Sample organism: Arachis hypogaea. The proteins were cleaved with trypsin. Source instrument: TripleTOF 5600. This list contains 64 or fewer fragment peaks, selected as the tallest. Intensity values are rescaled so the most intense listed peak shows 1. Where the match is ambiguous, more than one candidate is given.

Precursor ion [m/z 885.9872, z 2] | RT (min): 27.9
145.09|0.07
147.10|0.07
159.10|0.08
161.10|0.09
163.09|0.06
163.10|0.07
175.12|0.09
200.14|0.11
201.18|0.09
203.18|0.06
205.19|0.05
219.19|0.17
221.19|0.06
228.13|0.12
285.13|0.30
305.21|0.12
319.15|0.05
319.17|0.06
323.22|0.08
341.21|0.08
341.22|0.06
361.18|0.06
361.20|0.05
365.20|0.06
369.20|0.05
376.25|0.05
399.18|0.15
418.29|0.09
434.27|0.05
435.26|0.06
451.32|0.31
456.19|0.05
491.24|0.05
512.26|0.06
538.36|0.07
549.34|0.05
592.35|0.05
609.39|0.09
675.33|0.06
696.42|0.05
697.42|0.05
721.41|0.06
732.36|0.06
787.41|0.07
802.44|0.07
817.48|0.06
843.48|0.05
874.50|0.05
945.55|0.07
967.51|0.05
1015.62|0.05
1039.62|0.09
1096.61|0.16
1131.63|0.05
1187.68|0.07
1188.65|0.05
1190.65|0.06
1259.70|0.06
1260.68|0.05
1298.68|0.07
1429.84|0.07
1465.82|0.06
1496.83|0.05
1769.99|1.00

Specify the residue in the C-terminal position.
Lysine (K)

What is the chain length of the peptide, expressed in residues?
It contains 12 residues.

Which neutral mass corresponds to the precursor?
M = (m/z − 1.00728) × 2 = 1769.960 Da.

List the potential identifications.
FHNIYGPFGTWK[+304.2054]
Assignment confidence: 99%

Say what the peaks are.
285.13  b2
399.18  b3
451.32  y1
512.26  b4
675.33  b5
721.41  y3-17
732.36  b6
1096.61  y7
1259.70  y8

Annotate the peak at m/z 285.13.
The identity of the m/z 285.13 peak is b2: the first 2 residues (FH), charge 1+.

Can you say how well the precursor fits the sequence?
The calculated m/z equals 885.9671; accordingly, the error equals +22.7 ppm.

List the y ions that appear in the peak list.
y1, y7 and y8.

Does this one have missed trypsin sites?
Count: 0.